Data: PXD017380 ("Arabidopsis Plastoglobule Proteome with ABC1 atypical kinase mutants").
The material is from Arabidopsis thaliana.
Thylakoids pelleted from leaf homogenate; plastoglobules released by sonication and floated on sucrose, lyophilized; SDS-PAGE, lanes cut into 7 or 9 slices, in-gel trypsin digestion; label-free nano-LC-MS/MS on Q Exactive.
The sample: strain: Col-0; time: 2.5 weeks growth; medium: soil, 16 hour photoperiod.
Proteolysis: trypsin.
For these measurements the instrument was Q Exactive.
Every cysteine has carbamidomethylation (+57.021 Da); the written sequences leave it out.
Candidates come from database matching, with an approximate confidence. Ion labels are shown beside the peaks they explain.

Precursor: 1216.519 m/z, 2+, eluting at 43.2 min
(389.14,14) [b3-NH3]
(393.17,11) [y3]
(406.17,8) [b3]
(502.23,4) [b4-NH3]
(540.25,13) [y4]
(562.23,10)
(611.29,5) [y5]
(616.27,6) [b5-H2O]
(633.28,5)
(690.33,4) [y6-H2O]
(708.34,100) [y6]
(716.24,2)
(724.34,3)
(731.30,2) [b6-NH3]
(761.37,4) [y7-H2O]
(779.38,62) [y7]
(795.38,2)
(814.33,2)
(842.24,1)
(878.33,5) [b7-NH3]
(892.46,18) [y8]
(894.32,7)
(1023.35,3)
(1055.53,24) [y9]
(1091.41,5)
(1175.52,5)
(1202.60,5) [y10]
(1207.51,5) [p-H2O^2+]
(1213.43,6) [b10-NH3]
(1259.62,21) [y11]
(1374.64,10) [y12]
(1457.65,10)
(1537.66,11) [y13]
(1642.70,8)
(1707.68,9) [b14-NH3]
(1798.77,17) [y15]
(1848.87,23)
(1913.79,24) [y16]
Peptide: QYNLDNM(ox)M(diox)DGFYIAPAFMDK [90%]
Calculated monoisotopic mass: 2431.0171 Da
Explained intensity: 82%
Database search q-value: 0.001